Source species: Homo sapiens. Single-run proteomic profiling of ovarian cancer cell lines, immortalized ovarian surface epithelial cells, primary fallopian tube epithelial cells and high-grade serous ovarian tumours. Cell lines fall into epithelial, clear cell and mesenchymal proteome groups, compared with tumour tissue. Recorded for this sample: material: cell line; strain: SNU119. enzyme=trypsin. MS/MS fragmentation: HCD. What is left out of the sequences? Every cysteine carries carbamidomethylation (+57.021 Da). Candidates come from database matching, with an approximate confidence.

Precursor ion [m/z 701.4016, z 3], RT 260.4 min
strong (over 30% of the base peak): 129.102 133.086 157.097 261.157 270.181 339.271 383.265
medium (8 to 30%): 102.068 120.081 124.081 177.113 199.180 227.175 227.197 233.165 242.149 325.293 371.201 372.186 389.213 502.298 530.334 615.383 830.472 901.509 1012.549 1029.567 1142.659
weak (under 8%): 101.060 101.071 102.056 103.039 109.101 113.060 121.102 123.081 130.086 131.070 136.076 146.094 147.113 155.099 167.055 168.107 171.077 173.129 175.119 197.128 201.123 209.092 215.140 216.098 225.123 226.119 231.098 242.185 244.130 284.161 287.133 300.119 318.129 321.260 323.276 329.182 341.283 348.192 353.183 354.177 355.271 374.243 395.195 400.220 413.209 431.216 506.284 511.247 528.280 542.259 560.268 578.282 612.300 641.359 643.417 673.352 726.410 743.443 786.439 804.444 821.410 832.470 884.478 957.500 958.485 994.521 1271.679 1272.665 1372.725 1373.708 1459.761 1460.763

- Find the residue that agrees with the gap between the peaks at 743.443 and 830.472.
  Peak-to-peak difference 87.029; matches serine (S), residue mass 87.032.

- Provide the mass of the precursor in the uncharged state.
  2101.183 Da, i.e. (m/z − 1.00728) × 3.

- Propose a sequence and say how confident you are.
  1) (carb)-LLLFLSTELQASQILQNK - 99%

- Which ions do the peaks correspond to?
  147.11 y_1 | 261.16 y_2 | 389.21 y_3 | 502.30 y_4 | 615.38 y_5 | 743.44 y_6 | 830.47 y_7 | 901.51 y_8 | 1029.57 y_9 | 1142.66 y_10 | 1459.76 y_13 | 157.10 b_1 | 270.18 b_2 | 383.27 b_3 | 530.33 b_4 | 643.42 b_5 | 130.09 y_1-NH3 | 244.13 y_2-NH3 | 371.20 y_3-H2O | 372.19 y_3-NH3 | 726.41 y_6-NH3 | 884.48 y_8-NH3 | 1012.55 y_9-NH3 | 506.28 y_9-H2O²⁺ | 129.10 a_1 | 242.19 a_2 | 355.27 a_3 | 173.13 int(LS-CO) | 199.18 int(LL-CO) | 201.12 int(LS) | 216.10 int(SQ) | 227.18 int(LL) | 231.10 int(TE) | 242.15 int(LQ) | 287.13 int(QAS) | 300.12 int(STE-H2O) | 318.13 int(STE) | 329.18 int(SQI) | 348.19 int(FLS) | 374.24 int(LLF) | 400.22 int(LQAS) | 431.22 int(LSTE) | 101.07 Imm-Q | 102.06 Imm-E | 120.08 Imm-F | 1460.76 y_13+i

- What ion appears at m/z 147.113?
  The peak at m/z 147.113 belongs to y_1, i.e. the last residue (K), charge 1+.

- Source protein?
  Protein FAM98B (FAM98B, Q52LJ0), residues 116 to 133.

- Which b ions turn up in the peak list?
  b1, b2, b3, b4 and b5.